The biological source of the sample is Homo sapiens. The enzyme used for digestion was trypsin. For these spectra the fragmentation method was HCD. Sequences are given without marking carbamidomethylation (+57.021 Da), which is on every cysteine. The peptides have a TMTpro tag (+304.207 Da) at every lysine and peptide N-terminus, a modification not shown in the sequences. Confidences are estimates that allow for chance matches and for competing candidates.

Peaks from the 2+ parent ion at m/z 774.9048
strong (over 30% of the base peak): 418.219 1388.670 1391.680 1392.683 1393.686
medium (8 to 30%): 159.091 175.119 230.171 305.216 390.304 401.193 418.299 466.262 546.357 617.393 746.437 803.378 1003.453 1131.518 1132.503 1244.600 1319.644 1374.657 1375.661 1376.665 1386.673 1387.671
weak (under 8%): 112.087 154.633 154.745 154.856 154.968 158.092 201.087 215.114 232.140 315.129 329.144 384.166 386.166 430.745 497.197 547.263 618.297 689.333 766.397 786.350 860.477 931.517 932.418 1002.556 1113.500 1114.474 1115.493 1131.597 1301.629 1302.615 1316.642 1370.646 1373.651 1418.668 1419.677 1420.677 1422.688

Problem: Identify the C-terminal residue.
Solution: Residue: arginine (R).

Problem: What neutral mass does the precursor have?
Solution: With 1.00728 as the proton mass, (m/z − 1.00728) × 2 = 1547.795 Da.

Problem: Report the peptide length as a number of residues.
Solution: Number of residues: 11.

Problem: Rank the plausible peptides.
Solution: LQAENAAEWGR
Conf.: 0.99

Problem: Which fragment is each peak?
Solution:
175.119,y1
232.140,y2
418.219,y3
547.263,y4
618.297,y5
689.333,y6
803.378,y7
932.418,y8
1003.453,y9
1131.518,y10
418.299,b1
546.357,b2
617.393,b3
746.437,b4
860.477,b5
931.517,b6
1002.556,b7
1131.597,b8
158.092,y1-NH3
215.114,y2-NH3
401.193,y3-NH3
786.350,y7-NH3
1113.500,y10-H2O
390.304,a1
766.397,precursor-NH3^2+
315.129,AEN internal
329.144,QAE internal
386.166,AENA internal
112.087,imm. R-NH3
159.091,imm. W
305.216,cleaved tag

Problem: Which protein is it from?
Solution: Coiled-coil domain-containing protein 102A (CCDC102A, Q96A19), residues 350 to 360.

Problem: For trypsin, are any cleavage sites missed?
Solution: No.

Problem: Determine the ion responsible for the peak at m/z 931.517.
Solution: The m/z 931.517 peak is b6, meaning the first 6 residues (LQAENA), charge 1+.

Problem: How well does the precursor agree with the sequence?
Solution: Using the theoretical m/z of 774.9081, one obtains an error of -4.3 ppm.